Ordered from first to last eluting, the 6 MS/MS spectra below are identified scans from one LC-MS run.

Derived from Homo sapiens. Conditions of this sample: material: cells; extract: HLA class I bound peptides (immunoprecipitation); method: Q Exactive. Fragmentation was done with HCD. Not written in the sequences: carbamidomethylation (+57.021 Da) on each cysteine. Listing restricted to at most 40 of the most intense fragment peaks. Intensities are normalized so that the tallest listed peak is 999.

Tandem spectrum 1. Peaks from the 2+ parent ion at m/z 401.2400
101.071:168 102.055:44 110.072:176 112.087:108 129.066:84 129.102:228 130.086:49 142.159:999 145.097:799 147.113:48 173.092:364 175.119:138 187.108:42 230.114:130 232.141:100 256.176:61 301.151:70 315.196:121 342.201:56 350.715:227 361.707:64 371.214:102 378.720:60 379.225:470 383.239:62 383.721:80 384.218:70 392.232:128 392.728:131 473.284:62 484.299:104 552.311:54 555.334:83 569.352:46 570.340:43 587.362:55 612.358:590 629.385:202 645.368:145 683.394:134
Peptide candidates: {"TAGAIRGR": "99%"}
Explained intensity: 58% | Measured neutral mass: 800.465 Da | Order not shown by the fragments: I5-R6
Annotated peaks: 101.071 int. AG-CO, 112.087 imm. R-NH3, 129.066 int. AG, 145.097 a2, 173.092 b2, 175.119 y1, 230.114 b3, 232.141 y2, 301.151 b4, 315.196 y6^2, 342.201 y7-NH3^2, 350.715 y7^2, 371.214 y3-NH3, 392.232 precursor-H2O^2, 392.728 precursor-NH3^2, 484.299 y4-NH3, 555.334 y5-NH3, 570.340 b6, 612.358 y6-NH3, 629.385 y6, 683.394 y7-NH3

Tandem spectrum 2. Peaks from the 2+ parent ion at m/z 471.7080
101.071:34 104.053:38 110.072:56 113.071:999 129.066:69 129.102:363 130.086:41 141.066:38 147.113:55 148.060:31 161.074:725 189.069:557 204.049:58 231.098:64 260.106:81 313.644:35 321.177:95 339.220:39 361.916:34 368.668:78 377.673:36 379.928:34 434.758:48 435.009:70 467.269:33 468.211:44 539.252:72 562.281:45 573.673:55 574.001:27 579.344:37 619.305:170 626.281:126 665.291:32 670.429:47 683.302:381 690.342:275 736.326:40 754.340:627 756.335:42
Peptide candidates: {"GMAGSAM[Oxidation]SSK": "99%"}
Explained intensity: 70% | Measured neutral mass: 941.401 Da | Order not shown by the fragments: G1-M2
Annotated peaks: 101.071 int. AG-CO, 104.053 imm. M, 129.066 int. AG, 129.102 y1-H2O, 130.086 y1-NH3, 147.113 y1, 161.074 a2, 189.069 b2, 260.106 b3, 313.644 y6^2, 321.177 y3, 368.668 y8-H2O^2, 377.673 y8^2, 468.211 y4, 539.252 y5, 562.281 y6-CH4SO, 619.305 y7-CH4SO, 626.281 y6, 665.291 y7-H2O, 683.302 y7, 690.342 y8-CH4SO, 736.326 y8-H2O, 754.340 y8

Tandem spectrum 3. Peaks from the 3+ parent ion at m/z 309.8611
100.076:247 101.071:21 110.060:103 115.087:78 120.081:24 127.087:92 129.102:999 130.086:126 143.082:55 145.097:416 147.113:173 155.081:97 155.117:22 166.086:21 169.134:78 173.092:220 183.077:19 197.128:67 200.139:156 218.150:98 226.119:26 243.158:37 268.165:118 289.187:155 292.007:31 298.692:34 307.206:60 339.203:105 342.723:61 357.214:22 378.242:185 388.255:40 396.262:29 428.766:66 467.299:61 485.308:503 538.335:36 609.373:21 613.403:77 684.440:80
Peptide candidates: {"ATAAKPVAAK": "99%"}
Explained intensity: 85% | Measured neutral mass: 926.561 Da | Order not shown by the fragments: none
Annotated peaks: 115.087 int. AA-CO, 129.102 y1-H2O, 130.086 y1-NH3, 143.082 int. AA, 145.097 y3^2, 147.113 y1, 155.081 b2-H2O, 169.134 int. PV-CO, 173.092 b2, 197.128 int. PV, 200.139 y2-H2O, 218.150 y2, 226.119 b3-H2O, 243.158 y5^2, 268.165 int. PVA, 289.187 y3, 298.692 y6-NH3^2, 307.206 y6^2, 339.203 int. PVAA, 342.723 y7^2, 378.242 y8^2, 388.255 y4, 396.262 int. AKPV, 428.766 y9^2, 485.308 y5, 613.403 y6, 684.440 y7

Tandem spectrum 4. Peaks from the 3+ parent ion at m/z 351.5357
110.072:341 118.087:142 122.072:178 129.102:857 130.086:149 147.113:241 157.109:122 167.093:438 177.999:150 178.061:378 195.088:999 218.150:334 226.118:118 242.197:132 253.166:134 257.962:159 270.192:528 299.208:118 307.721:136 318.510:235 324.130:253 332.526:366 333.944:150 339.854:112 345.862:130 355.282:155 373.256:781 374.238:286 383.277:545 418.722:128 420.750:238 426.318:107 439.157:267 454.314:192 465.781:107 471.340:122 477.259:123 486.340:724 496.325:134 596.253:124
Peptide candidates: {"GHEDKIRVV": "99%"}
Explained intensity: 52% | Measured neutral mass: 1051.585 Da | Order not shown by the fragments: none
Annotated peaks: 110.072 imm. H, 118.087 y1, 167.093 a2, 195.088 b2, 242.197 int. IR-CO, 270.192 int. IR, 299.208 y5-NH3^2, 307.721 y5^2, 324.130 b3, 332.526 y8^3, 345.862 precursor-NH3^3, 373.256 y3, 418.722 b7^2, 420.750 y7-H2O^2, 439.157 b4, 486.340 y4

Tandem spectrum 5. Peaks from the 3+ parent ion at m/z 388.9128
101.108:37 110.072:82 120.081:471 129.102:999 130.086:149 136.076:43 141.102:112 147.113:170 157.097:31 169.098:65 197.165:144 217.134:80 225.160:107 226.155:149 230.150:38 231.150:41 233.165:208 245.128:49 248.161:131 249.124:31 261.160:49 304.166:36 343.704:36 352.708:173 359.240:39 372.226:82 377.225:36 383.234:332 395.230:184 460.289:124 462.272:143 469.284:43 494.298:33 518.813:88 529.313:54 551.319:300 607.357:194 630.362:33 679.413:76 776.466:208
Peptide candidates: {"KLFPKGVFTK": "99%"}
Explained intensity: 80% | Measured neutral mass: 1163.717 Da | Order not shown by the fragments: none
Annotated peaks: 101.108 a1, 120.081 imm. F, 129.102 y1-H2O, 130.086 y1-NH3, 147.113 y1, 157.097 int. GV, 217.134 int. FP-CO, 225.160 b2-NH3, 226.155 int. PK, 230.150 y2-H2O, 233.165 int. LF-CO, 245.128 int. FP, 248.161 y2, 249.124 int. FT, 261.160 int. LF, 304.166 int. GVF, 372.226 b3-NH3, 383.234 precursor-NH3^3, 395.230 y3, 462.272 y8^2, 469.284 b4-NH3, 494.298 y4, 518.813 y9^2, 529.313 int. PKGVF, 551.319 y5, 630.362 int. PKGVFT, 679.413 y6, 776.466 y7

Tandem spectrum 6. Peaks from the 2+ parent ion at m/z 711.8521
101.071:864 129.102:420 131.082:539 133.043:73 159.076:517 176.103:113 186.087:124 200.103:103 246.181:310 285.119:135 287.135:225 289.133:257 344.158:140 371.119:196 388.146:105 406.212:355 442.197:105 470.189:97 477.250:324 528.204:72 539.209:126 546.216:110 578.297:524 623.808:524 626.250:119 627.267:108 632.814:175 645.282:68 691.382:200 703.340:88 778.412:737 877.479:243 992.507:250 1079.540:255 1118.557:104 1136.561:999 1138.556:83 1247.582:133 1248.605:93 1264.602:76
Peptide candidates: {"SAQGSDVSLTACKV": "99%"}
Explained intensity: 82% | Measured neutral mass: 1421.690 Da | Order not shown by the fragments: S1-A2, K13-V14
Annotated peaks: 101.071 imm. Q, 131.082 a2, 133.043 imm. C(cam), 159.076 b2, 186.087 int. QG, 200.103 int. AQ, 246.181 y2, 287.135 b3, 289.133 int. CK, 344.158 b4, 388.146 int. QGSD, 406.212 y3, 477.250 y4, 528.204 b6-H2O, 546.216 b6, 578.297 y5, 623.808 y12-H2O^2, 632.814 y12^2, 645.282 b7, 691.382 y6, 703.340 precursor-NH3^2, 778.412 y7, 877.479 y8, 992.507 y9, 1079.540 y10, 1118.557 y11-H2O, 1136.561 y11